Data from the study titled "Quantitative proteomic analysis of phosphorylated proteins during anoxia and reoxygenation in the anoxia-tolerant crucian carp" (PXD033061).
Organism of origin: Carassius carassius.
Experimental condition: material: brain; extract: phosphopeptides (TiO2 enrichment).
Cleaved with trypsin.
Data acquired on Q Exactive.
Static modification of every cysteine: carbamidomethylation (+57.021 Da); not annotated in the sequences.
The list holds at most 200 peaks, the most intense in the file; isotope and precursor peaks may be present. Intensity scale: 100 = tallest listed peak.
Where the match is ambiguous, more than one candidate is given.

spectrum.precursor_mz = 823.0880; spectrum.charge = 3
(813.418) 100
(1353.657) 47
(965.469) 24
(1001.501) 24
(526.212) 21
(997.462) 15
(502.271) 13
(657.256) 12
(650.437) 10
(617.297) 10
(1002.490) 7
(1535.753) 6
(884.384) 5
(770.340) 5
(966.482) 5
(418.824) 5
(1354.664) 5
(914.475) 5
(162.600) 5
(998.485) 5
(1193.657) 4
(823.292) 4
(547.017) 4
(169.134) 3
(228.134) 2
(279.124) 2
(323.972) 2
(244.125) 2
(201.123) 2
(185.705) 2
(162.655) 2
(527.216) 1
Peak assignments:
502.271	y4
617.297	y5 +D
813.418	y7 +PV
914.475	y8 +T
1001.501	y9 +S
526.212	b5
657.256	b6 +M
770.340	b7 +L
884.384	b8 +N
997.462	b9 +I
1353.657	b12 +LKD
1535.753	b14-H2O
201.123	int IS
228.134	int LN
527.216	b5 isotope
1354.664	b12 isotope
Candidate: (pyro)-QALDDMLNILKDISTPVDVNNR (very strong, 99%)
Modified residues: cyclisation to pyroglutamate on the N-terminus | Formula: C105H175N29O37S | Observed mass: 2466.242 Da